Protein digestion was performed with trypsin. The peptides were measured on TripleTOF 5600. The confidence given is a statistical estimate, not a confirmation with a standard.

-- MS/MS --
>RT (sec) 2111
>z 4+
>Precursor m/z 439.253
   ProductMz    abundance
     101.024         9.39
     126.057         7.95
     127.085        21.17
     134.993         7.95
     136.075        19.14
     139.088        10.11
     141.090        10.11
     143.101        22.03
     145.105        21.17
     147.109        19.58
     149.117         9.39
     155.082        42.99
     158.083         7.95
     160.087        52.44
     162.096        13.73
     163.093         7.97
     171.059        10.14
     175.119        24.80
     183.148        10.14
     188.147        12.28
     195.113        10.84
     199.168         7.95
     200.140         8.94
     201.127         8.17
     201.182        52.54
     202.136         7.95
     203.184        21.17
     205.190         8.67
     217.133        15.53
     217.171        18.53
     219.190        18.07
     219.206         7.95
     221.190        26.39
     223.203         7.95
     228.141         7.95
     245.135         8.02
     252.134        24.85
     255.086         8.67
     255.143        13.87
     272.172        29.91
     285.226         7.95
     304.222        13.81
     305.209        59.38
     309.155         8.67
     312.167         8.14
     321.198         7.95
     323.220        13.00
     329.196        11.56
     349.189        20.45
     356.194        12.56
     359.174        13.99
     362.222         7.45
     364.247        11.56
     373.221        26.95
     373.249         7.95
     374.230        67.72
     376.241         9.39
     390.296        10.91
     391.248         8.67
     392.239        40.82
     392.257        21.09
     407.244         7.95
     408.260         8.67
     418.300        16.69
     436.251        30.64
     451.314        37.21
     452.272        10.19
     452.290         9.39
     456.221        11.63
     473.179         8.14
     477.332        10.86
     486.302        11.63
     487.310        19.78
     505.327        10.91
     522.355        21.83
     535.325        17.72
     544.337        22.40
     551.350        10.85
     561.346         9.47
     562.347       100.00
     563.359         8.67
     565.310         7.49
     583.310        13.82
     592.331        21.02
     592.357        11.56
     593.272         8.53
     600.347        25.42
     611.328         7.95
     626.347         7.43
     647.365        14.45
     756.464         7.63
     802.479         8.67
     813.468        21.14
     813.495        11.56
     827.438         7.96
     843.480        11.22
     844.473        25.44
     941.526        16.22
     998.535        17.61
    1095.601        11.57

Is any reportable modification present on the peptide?
Yes. Reportable: an iTRAQ 8-plex tag on the N-terminus.

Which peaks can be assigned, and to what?
175.119	y_1
272.172	y_2
373.221	y_3
486.302	y_4
600.347	y_5
844.473	y_7
941.526	y_8
998.535	y_9
1095.601	y_10
392.239	b_1
505.327	b_2
562.347	b_3
756.464	b_5
813.468	b_6
255.143	y_2-17
356.194	y_3-17
583.310	y_5-17
827.438	y_7-17
487.310	b_2-18
544.337	b_3-18
364.247	a_1
477.332	a_2
252.134	internal-GPP
309.155	internal-GPPG
349.189	internal-PPGP
456.221	internal-PPFN

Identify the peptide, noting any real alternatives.
1. [iTRAQ8plex]-SLGPPGPPFNITPR [firm]

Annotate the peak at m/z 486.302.
At m/z 486.302 the ion is y_4, which denotes the last 4 residues (ITPR), charge 1+.

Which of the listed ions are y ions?
y1, y2, y3, y4, y5, y7, y8, y9 and y10.

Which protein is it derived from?
Myoferlin (Myof, Q69ZN7), residues 1757 to 1770.

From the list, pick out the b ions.
b1, b2, b3, b5 and b6.